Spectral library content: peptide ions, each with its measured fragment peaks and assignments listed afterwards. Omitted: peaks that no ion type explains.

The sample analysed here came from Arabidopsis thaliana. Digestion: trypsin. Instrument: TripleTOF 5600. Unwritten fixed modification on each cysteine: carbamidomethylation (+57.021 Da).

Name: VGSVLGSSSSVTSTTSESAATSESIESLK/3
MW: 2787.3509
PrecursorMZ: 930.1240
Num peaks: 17
260.1971 13 y2+
347.2310 30 y3+
456.2850 15 b5+
476.2711 28 y4+
589.3542 17 y5+
676.3922 34 y6+
687.3688 11 b8+
805.4359 36 y7+
892.4702 66 y8+
924.1378 21 precursor-H2O+++
924.4572 47 precursor-NH3+++
960.4952 30 b11+
993.5165 100 y9+
1064.5466 85 y10+
1135.5881 29 y11+
1204.5979 12 y12-H2O+
1222.6337 32 y12+
Assignment confidence: 99%